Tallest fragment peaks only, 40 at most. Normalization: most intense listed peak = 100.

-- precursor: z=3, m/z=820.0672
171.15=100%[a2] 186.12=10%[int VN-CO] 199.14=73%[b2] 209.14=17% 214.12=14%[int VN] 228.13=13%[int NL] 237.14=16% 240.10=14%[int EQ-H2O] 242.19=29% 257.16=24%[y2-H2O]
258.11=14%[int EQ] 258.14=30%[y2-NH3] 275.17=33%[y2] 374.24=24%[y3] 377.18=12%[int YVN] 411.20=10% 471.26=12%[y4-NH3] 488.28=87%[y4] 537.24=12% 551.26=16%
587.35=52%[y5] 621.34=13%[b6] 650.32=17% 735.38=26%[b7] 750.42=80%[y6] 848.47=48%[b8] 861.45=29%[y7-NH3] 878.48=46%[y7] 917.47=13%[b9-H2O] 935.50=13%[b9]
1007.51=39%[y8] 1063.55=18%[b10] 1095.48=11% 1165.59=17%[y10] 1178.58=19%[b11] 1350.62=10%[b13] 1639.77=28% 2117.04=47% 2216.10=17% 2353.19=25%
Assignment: VVVGEHNLSQN[Deamidated]DGTEQYVNVQK
Chance of being right: 0.90
Other contenders: VVVGEHNLSQ[Deamidated]NDGTEQYVNVQK, 0.10
The doubt is over which residue is modified.
Chemical formula: C104H164N30O39; Calculated monoisotopic mass: 2457.1772 Da; Error: +1.0 ppm; Intensity explained: 78%; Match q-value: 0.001; Protein: Chymotrypsin-like elastase family member 1 (Cela1, Q91X79); Protein positions: 81-102; Protein's organism: Mus musculus; Order not fixed by the main ion series: V3-H6, Q21-K22

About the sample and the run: The sample is from Mus musculus. The sample: strain: NOD; material: pancreatic islets. For digestion, trypsin was used. Note that the instrument was timsTOF. The peak lists were processed by MaxQuant, which moves fragments of known charge to their 1+ m/z.